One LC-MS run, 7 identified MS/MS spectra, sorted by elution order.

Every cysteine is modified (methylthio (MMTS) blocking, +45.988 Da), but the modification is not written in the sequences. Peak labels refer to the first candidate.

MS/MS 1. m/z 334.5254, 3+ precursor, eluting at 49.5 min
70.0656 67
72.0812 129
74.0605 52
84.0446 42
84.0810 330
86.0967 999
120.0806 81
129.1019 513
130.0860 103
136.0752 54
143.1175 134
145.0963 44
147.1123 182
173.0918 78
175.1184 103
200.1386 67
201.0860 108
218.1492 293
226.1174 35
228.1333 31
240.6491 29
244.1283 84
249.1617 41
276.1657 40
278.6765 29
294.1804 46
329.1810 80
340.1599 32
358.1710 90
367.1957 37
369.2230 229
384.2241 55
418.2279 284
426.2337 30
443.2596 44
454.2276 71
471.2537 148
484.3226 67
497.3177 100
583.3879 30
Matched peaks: 74.06 -> y1^2, 84.04 -> E-H2O immonium, 84.08 -> K-NH3 immonium, 86.10 -> L/I immonium, 129.10 -> y1-H2O, 130.09 -> y1-NH3, 147.11 -> y1, 173.09 -> internal AE-CO, 200.14 -> y2-H2O, 201.09 -> internal AE, 218.15 -> y2, 226.12 -> b2-H2O, 228.13 -> internal NL, 244.13 -> b2, 329.18 -> y3-H2O, 340.16 -> b3-H2O, 358.17 -> b3, 418.23 -> y4, 443.26 -> a4, 454.23 -> b4-NH3, 471.25 -> b4
ID: DKNLLAEAK
Chance of being right: 99%
Precursor mass error: -0.9 ppm
Taxon: Saccharomyces cerevisiae
Observed mass: 1000.554 Da
Residues whose order the peaks leave open: D1-K2, A6-E7

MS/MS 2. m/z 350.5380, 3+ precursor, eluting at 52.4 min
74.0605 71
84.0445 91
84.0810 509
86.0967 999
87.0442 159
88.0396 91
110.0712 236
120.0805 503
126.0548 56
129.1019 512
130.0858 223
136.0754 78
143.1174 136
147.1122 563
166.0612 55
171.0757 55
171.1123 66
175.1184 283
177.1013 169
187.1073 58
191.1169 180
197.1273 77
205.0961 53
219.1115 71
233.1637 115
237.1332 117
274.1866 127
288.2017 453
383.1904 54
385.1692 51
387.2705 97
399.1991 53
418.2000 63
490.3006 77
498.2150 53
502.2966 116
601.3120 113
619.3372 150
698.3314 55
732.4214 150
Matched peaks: 74.06 -> y1^2, 84.04 -> E-H2O immonium, 84.08 -> K-NH3 immonium, 86.10 -> L/I immonium, 120.08 -> F immonium, 129.10 -> y1-H2O, 130.09 -> y1-NH3, 143.12 -> a2, 147.11 -> y1, 171.11 -> b2, 191.12 -> internal AF-CO, 219.11 -> internal AF, 490.30 -> y4, 619.34 -> y5, 732.42 -> y6
ID: VAFLESQKK
Chance of being right: 99%
Precursor mass error: +0.5 ppm
Taxon: Saccharomyces cerevisiae
Observed mass: 1048.592 Da
Residues whose order the peaks leave open: V1-A2, S6-K8

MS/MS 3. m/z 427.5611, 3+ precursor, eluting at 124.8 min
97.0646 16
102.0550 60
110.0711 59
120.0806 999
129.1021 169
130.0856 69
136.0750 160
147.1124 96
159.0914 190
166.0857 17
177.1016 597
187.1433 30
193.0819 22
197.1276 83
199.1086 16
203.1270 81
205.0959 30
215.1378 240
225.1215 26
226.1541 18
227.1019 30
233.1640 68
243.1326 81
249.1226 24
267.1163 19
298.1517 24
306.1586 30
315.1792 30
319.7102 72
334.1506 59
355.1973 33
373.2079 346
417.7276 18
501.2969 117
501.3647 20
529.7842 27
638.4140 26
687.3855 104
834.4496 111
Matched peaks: 102.06 -> E immonium, 120.08 -> F immonium, 129.10 -> y1-H2O, 130.09 -> y1-NH3, 147.11 -> y1, 159.09 -> W immonium, 177.10 -> a2, 199.11 -> internal PE-CO, 205.10 -> b2, 215.14 -> internal EL-CO, 225.12 -> internal EL-H2O, 226.15 -> internal KP, 227.10 -> internal PE, 243.13 -> internal EL, 315.18 -> internal WK, 355.20 -> y3-H2O, 373.21 -> y3, 417.73 -> y6^2, 501.30 -> y4, 529.78 -> y8-H2O^2, 687.39 -> y5, 834.45 -> y6
ID: GFELFWKPEK
Chance of being right: 99%
Precursor mass error: +1.1 ppm
Taxon: Saccharomyces cerevisiae
Observed mass: 1279.661 Da
Residues whose order the peaks leave open: G1-F2, E3-L4, P8-E9

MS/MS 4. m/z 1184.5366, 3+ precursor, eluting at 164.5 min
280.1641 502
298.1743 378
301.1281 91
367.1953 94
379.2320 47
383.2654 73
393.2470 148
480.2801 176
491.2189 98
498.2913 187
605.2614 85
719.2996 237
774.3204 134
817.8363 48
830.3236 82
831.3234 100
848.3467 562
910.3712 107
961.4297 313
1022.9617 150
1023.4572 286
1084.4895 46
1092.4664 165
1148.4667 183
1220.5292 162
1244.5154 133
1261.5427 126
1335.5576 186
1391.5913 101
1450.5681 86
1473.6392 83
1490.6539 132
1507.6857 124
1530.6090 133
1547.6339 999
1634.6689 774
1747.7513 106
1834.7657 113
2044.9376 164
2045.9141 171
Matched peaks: 280.16 -> internal PLS-H2O, 298.17 -> internal PLS, 301.13 -> b2, 491.22 -> y4, 498.29 -> internal PLSIS, 605.26 -> y5, 719.30 -> y6, 774.32 -> y13^2, 817.84 -> y14^2, 831.32 -> y7-NH3, 848.35 -> y7, 961.43 -> y8, 1022.96 -> y18^2, 1023.46 -> y18^2 M+1, 1084.49 -> y28^3, 1092.47 -> y9, 1148.47 -> b9, 1220.53 -> y10, 1244.52 -> b10-NH3, 1261.54 -> b10, 1335.56 -> y11, 1391.59 -> b11-NH3, 1450.57 -> y12, 1490.65 -> b12-NH3, 1507.69 -> b12, 1530.61 -> y13-NH3, 1547.63 -> y13, 1634.67 -> y14, 1747.75 -> y15, 1834.77 -> y16
ID: WNLNDENFDLFVPLSISPDDQMIENNSNDR
Chance of being right: 99%
Precursor mass error: -1.9 ppm
Taxon: Saccharomyces cerevisiae
Observed mass: 3550.588 Da
Residues whose order the peaks leave open: W1-N2, L3-D9, F11-V12, P13-L14, S27-R30

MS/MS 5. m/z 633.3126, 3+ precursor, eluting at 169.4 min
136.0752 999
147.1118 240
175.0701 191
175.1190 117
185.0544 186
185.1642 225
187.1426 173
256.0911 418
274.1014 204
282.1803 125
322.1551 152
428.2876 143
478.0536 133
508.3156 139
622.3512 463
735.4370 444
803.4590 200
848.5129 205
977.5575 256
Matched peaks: 136.08 -> Y immonium, 147.11 -> y1, 175.07 -> a2, 185.05 -> b2-H2O, 256.09 -> b3-H2O, 274.10 -> b3, 508.32 -> y4, 622.35 -> y5, 735.44 -> y6, 848.51 -> y7, 977.56 -> y8
ID: DSAYSSYFELLNTFLK
Chance of being right: 90%
Precursor mass error: +0.8 ppm
Taxon: Saccharomyces cerevisiae
Observed mass: 1896.916 Da
Residues whose order the peaks leave open: D1-A3, Y4-F8, T13-L15

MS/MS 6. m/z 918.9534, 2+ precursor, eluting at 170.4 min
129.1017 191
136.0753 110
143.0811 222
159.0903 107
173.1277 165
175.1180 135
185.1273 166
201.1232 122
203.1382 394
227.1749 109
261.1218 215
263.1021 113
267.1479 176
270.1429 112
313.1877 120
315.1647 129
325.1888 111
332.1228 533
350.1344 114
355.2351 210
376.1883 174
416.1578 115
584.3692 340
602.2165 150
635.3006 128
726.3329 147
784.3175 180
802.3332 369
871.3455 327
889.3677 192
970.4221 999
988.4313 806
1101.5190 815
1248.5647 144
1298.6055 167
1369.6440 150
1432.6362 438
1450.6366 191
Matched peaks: 136.08 -> Y immonium, 143.08 -> internal AA, 173.13 -> internal SI-CO, 185.13 -> y2-H2O, 201.12 -> internal SI, 203.14 -> y2, 263.10 -> internal FD, 332.12 -> internal YGE-H2O, 350.13 -> internal YGE, 376.19 -> internal LFD, 416.16 -> b3, 602.22 -> b5, 784.32 -> b7-H2O, 802.33 -> b7, 871.35 -> b8-H2O, 889.37 -> b8, 970.42 -> b9-H2O, 988.43 -> b9, 1101.52 -> b10, 1248.56 -> b11, 1432.64 -> b13-H2O, 1450.64 -> b13
ID: DHYGESISVLFDSLAAL
Chance of being right: 99%
Precursor mass error: -1.0 ppm
Taxon: Saccharomyces cerevisiae
Observed mass: 1835.892 Da
Residues whose order the peaks leave open: D1-Y3, G4-E5, S6-I7, D12-S13, L14-A15, A16-L17

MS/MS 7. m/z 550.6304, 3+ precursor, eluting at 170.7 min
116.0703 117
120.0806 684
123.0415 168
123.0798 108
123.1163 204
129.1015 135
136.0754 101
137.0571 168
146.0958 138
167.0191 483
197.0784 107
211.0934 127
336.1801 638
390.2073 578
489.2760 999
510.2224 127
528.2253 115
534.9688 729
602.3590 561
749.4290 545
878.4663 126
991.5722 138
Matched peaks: 120.08 -> F immonium, 390.21 -> y3, 489.28 -> y4, 528.23 -> b5-H2O, 602.36 -> y5, 749.43 -> y6, 878.47 -> y7
ID: STLDELIEFLVTNR
Chance of being right: 90%
Precursor mass error: +1.3 ppm
Taxon: Saccharomyces cerevisiae
Observed mass: 1648.869 Da
Residues whose order the peaks leave open: S1-I7, T12-R14

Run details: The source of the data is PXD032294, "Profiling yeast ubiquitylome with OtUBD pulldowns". The sample was prepared from Saccharomyces cerevisiae. Recorded for this sample: material: whole cell lysate, affinity pulldown eluate; medium: YPD; time: mid-exponential phase. The digestion used trypsin. Spectra were acquired on Q Exactive.